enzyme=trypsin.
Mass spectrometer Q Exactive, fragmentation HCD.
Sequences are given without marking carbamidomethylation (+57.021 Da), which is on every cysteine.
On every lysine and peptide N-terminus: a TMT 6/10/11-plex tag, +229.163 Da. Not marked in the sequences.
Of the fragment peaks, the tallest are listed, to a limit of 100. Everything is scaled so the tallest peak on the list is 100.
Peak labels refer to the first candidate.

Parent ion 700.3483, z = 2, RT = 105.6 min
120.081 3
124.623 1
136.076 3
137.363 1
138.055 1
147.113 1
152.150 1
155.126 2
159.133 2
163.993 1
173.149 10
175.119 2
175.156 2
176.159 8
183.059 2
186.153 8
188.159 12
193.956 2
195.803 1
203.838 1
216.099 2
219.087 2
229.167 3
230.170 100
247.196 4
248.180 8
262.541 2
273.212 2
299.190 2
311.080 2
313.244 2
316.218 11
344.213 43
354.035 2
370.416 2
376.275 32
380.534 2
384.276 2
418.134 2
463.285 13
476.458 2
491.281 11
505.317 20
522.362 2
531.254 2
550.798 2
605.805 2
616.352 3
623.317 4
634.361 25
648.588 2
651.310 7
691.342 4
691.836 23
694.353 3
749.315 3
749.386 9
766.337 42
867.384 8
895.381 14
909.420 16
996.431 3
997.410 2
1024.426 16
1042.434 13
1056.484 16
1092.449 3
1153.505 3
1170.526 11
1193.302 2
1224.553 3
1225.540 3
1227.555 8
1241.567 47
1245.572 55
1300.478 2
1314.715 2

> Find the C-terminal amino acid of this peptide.
Lysine, written K.

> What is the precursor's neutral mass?
Applying (m/z − 1.00728) × 2 yields 1398.682 Da.

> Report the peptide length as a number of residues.
7 residues in total.

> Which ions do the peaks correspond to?
376.28 -> y1 +K, 505.32 -> y2 +E, 634.36 -> y3 +E, 749.39 -> y4 +D, 909.42 -> y5 +C, 1056.48 -> y6 +F, 344.21 -> b1 +N, 491.28 -> b2 +F, 651.31 -> b3 +C, 766.34 -> b4 +D, 895.38 -> b5 +E, 1024.43 -> b6 +E, 616.35 -> y3-H2O, 749.32 -> b4-NH3, 316.22 -> a1, 463.29 -> a2, 623.32 -> a3, 867.38 -> a5, 996.43 -> a6, 691.34 -> parent-H2O^2, 691.84 -> parent-NH3^2, 120.08 -> imm(F), 230.17 -> cleaved tag

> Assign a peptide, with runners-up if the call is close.
NFCDEEK (near certain)

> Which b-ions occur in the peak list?
b1, b2, b3, b4, b5 and b6.

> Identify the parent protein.
Transmembrane 9 superfamily member 2 (TM9SF2, Q99805), residues 45 to 51.

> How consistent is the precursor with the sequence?
The expected m/z is 700.3500, making the error -2.5 ppm.

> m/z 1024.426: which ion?
For m/z 1024.426, the assignment is b6: the first 6 residues (NFCDEE), charge 1+.